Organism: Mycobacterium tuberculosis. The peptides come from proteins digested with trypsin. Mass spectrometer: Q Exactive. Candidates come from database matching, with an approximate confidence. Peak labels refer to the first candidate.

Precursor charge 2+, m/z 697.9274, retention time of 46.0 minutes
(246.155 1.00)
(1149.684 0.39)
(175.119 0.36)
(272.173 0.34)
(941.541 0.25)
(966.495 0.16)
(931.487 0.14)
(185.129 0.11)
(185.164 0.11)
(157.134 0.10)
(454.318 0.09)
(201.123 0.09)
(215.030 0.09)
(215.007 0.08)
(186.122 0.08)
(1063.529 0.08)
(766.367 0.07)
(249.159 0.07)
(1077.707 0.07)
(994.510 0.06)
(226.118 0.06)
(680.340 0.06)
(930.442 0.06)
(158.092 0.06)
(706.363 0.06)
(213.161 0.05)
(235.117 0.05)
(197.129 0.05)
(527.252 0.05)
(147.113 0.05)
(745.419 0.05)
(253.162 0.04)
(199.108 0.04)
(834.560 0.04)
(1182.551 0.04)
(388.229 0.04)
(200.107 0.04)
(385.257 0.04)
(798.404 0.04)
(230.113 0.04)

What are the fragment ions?
175.12 y1 +R | 246.16 y2 +A | 745.42 y7 | 941.54 y9 +PV | 185.13 b2 +AL | 454.32 b4 +LR | 834.56 b8 | 1149.68 b11 +ISD | 158.09 y1-NH3 | 157.13 a2 | 185.16 int(VI-CO) | 197.13 int(PV) | 201.12 int(IS) | 213.16 int(VI)

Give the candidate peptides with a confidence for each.
ALLRPVIAISDAR [confident]

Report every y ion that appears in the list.
y1, y2, y7 and y9.

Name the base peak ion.
What appears at m/z 246.155 is y2, namely the last 2 residues (AR), charge 1+.

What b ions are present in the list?
b2, b4, b8 and b11.